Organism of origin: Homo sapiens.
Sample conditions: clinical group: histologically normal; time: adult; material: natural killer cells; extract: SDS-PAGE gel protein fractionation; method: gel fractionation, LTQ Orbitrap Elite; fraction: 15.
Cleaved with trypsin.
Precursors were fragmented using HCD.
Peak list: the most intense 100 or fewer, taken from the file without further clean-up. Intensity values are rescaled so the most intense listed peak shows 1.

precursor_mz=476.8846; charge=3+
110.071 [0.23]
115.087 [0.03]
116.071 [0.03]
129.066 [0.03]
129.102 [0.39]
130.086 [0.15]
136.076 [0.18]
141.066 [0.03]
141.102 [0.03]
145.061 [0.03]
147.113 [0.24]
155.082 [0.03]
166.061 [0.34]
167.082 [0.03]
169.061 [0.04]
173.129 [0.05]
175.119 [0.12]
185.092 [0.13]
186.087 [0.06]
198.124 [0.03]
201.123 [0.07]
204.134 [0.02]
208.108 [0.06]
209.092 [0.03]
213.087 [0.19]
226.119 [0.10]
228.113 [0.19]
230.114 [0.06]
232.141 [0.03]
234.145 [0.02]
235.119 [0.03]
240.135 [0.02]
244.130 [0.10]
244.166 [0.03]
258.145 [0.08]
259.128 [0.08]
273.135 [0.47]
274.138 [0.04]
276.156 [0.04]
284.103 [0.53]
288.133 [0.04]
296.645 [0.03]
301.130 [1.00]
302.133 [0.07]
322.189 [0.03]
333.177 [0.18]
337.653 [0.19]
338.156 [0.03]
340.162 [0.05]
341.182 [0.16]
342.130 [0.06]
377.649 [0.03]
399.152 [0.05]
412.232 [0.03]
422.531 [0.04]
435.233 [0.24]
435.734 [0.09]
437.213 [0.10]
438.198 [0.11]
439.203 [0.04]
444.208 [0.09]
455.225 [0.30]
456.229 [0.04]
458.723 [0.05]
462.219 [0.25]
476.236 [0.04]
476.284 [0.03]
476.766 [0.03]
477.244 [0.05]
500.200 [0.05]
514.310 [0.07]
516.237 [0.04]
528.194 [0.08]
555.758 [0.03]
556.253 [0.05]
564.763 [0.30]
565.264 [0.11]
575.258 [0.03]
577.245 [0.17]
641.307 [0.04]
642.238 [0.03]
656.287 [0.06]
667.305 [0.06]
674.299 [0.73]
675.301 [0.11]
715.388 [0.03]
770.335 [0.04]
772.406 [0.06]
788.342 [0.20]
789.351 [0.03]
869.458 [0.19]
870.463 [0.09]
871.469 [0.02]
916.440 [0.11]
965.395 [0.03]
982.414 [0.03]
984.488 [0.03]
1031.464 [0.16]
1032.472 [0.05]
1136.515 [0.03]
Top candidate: YHPDKNPDEGEK (confidence 55%); YHPDKNPN(deam)EGEK (confidence 35%)
Different peptides fit this precursor.
Neutral mass: 1427.632 Da
Matched peaks for the first candidate: y1 +K 147.113, y2 +E 276.156, y3 +G 333.177, y4 +E 462.219, y5 +D 577.245, y6 +P 674.299, y6++ 337.653, y7 +N 788.342, y8 +K 916.440, y8++ 458.723, y9 +D 1031.464, y9++ 516.237, y10++ +P 564.763, y11+++ +H 422.531, b2 +YH 301.130, b5 +PDK 641.307, y1-H2O 129.102, y1-NH3 130.086, y2-H2O 258.145, y2-NH3 259.128, y4-H2O 444.208, y6-H2O 656.287, y7-H2O 770.335, y10-H2O++ 555.758, y10-NH3++ 556.253, a2 273.135, int. PD-CO 185.092, int. PD 213.087, int. HP 235.119, int. DK 244.130, int. PDK 341.182, int. PDE 342.130, int. PDEG 399.152, int. PDKN 455.225, int. PDEGE 528.194, int. PDKNPD 667.305, Imm-H 110.071, Imm-Y 136.076, a2 isotope 274.138, b2 isotope 302.133, y6++ isotope 338.156, int. PDKN isotope 456.229, y10++ isotope 565.264, y6 isotope 675.301, y7 isotope 789.351, y9 isotope 1032.472